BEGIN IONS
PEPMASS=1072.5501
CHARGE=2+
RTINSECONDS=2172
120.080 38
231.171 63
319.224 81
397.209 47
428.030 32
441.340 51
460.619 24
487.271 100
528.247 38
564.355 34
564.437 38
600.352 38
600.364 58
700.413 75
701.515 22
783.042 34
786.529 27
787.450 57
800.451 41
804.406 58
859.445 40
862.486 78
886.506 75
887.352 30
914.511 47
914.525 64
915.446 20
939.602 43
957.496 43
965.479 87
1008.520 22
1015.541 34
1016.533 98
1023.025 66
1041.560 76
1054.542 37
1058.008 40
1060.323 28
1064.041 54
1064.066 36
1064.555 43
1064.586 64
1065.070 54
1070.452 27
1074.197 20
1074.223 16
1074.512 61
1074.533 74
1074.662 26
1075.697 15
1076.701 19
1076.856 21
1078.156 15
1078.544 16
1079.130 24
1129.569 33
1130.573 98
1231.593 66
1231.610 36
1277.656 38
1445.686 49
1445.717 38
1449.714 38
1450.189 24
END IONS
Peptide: (tmt)-ADAIVSQTDFSTDTSK(tmt)
Match probability: 99%
Lower-ranked matches: n/a
Modifications: a TMT 6/10/11-plex tag on the N-terminus and a TMT 6/10/11-plex tag on K16 | Intensity explained: 18% | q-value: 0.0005 | Source protein: PKD/REJ-like domain-containing protein (HaLaN_19247, A0A699ZLC1) | Residues: 132-147 | Measured neutral mass: 2143.086 Da
Fragment assignments:
| m/z | ion |
|---|---|
| 487.27 | b3 |
| 1130.57 | b9 |
| 1064.04 | parent-NH3²⁺ |
| 1445.69 | y11 |
| 914.51 | b7 |
| 120.08 | imm. F |
| 1277.66 | b10 |
| 600.35 | b4 |
| 564.36 | y3 |
| 1129.57 | y8 |

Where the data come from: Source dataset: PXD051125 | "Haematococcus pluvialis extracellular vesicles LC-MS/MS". The sample: organism: Haematococcus pluvialis; material: extracellular vesicles from culture medium; treatment: high light (350 µmol/m2/s) and sodium acetate (45 mM) stress; extract: exosome protein extraction kit, tryptic peptides; method: TMT labelling, HPLC fractionation, LC-MS/MS. The protease used was trypsin.